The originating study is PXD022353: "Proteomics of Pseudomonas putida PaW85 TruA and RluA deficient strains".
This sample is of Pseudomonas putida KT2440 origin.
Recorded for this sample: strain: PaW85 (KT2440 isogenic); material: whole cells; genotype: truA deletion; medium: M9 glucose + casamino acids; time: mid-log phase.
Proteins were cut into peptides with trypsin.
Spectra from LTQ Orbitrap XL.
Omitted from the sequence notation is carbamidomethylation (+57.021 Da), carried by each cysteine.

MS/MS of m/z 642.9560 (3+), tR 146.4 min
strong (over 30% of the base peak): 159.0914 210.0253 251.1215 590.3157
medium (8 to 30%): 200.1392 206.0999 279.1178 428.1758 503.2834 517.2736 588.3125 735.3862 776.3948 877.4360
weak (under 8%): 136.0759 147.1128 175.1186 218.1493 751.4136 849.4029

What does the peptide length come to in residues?
Residues: 17.

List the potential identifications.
{"MFPSNETDQTWSGDLAK": "90%"}

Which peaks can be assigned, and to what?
{"y1": 147.1128, "immonium W": 159.0914, "y2-H2O": 200.1392, "y2": 218.1493, "a2": 251.1215, "b2": 279.1178, "int PSNE": 428.1758, "y5": 503.2834, "y6": 590.3157, "y7": 776.3948, "y8": 877.4360}

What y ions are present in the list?
y1, y2, y5, y6, y7 and y8.

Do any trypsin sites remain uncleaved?
Missed cleavages: none.

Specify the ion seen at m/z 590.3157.
At m/z 590.3157 the ion is y6, which denotes the last 6 residues (SGDLAK), charge 1+.